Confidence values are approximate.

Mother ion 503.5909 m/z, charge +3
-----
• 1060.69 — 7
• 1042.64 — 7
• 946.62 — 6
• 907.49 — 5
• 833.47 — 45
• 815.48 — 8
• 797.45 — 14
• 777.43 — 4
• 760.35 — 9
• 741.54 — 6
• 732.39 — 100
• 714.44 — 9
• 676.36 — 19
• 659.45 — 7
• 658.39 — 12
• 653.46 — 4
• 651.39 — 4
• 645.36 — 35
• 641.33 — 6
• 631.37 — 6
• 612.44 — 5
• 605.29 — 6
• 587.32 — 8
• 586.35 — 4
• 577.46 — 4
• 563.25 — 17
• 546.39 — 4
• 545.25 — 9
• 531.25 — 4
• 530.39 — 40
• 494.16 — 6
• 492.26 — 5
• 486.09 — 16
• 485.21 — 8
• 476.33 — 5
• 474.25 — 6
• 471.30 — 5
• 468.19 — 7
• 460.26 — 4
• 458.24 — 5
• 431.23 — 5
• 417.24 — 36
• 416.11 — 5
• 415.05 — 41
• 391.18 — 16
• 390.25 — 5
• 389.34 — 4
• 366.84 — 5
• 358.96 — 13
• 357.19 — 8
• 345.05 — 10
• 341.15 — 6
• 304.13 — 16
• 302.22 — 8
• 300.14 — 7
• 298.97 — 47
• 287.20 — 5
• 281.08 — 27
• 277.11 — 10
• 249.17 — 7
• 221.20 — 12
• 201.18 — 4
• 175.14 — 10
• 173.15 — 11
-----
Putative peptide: ATFENLTSDLIER, confident
Molecular formula: C65H105N17O24 | Calculated monoisotopic mass: 1507.7518 Da | Mass error: -0.6 ppm | Intensity explained: 52% | Backbone bonds with an ion: 10 of 12 | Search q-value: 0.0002 | Observed mass: 1507.751 Da | Residues the ladder does not order: A1-T2, F3-E4
Fragment ions: 175.14 -> y_1; 304.13 -> y_2; 417.24 -> y_3; 530.39 -> y_4; 645.36 -> y_5; 732.39 -> y_6; 366.84 -> y_6^2; 833.47 -> y_7; 946.62 -> y_8; 1060.69 -> y_9; 173.15 -> b_2; 563.25 -> b_5; 676.36 -> b_6; 777.43 -> b_7; 389.34 -> b_7^2; 287.20 -> y_2-NH3; 815.48 -> y_7-H2O; 302.22 -> b_3-H2O; 431.23 -> b_4-H2O; 545.25 -> b_5-H2O; 658.39 -> b_6-H2O; 760.35 -> b_7-NH3; 531.25 -> y_4 M+1

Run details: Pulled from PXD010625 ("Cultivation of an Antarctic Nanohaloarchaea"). Recorded for this sample: run type: fraction series; organism: Candidatus Nanohaloarchaeum antarcticus with Halorubrum lacusprofundi (enrichment co-culture); material: cells (whole cell protein extract); extract: SDS-PAGE gel slice, in-gel trypsin digest; fraction: gel slice 95-175 kDa. The enzyme used for digestion was trypsin. The mass spectrometer used for acquisition was Orbitrap Fusion Lumos. Fragment tolerance: 0.5 m/z.